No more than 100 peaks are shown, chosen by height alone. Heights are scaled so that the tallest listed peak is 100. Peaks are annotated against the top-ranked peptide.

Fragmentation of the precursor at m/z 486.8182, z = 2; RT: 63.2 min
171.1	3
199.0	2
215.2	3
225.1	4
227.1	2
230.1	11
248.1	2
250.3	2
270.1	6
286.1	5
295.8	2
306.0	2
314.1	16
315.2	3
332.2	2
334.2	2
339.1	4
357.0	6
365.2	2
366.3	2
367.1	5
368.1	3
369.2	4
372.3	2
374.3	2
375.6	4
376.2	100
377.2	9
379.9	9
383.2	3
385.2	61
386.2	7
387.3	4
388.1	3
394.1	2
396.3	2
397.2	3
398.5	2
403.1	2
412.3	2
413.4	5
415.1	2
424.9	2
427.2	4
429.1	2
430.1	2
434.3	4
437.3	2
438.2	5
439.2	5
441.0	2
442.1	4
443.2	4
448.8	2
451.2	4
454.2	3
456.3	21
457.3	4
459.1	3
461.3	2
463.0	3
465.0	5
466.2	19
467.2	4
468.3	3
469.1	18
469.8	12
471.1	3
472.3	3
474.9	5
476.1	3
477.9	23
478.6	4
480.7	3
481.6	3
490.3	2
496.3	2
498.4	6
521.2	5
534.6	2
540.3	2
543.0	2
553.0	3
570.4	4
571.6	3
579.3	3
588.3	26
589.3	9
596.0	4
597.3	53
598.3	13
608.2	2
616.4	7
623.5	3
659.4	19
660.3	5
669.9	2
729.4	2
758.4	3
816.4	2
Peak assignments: 225.1 (b2-H2O), 286.1 (a3), 314.1 (b3), 367.1 (b4-H2O), 376.2 (y1), 377.2 (y1 M+1), 385.2 (b4), 386.2 (b4 M+1), 477.9 (parent-H2O²⁺), 570.4 (y3-H2O), 579.3 (b6-H2O), 588.3 (y3), 589.3 (y3 M+1), 597.3 (b6), 598.3 (b6 M+1), 659.4 (y4), 660.3 (y4 M+1)
Peptide: LEAALVK(+229.16)
Probability: 90%
Precursor error: +0.0 ppm
Bond coverage: 3 of 6
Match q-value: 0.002
Protein's organism: Homo sapiens
Order not shown by the fragments: L1-A3, L5-V6

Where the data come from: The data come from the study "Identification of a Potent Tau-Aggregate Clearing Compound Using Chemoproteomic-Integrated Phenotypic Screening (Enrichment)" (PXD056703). The sample was obtained from Homo sapiens. Conditions of this sample: strain: SH-SY5Y; material: cell lysate; extract: streptavidin enrichment of probe-labelled proteins. The proteins had been digested by trypsin. Mass spectrometer: Orbitrap Fusion Lumos. Fragmentation method: CID. Expect fragment mass errors of up to 0.5 m/z.